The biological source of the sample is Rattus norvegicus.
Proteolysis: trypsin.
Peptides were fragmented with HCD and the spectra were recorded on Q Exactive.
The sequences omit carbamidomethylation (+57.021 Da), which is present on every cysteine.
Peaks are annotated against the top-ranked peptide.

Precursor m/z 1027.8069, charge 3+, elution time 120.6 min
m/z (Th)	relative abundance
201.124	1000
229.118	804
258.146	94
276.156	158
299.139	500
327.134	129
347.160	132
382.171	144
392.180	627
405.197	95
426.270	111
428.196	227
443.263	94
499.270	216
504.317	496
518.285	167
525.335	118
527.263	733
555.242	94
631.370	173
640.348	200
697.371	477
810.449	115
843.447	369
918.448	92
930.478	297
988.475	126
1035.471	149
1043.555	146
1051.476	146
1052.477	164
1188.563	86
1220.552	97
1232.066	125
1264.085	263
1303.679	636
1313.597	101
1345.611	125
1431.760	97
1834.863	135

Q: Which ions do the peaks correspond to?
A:
y2 +EK	276.156
y3 +E	405.197
y4 +L	518.285
y5 +I	631.370
y7 +PD	843.447
y8 +S	930.478
y9 +L	1043.555
y11 +PY	1303.679
y12 +K	1431.760
y16	1834.863
y21²⁺	1220.552
y22²⁺ +S	1264.085
y23²⁺ +Y	1345.611
b2 +DI	229.118
b3 +Y	392.180
b4 +Y	555.242
y2-H2O	258.146
y21-CH4SO²⁺	1188.563
a2	201.124
int(YY-CO)	299.139
int(YY)	327.134

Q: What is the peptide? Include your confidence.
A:
1. DIYYSSM[Oxidation]EEICGGEKPYLSPDILEEK: confident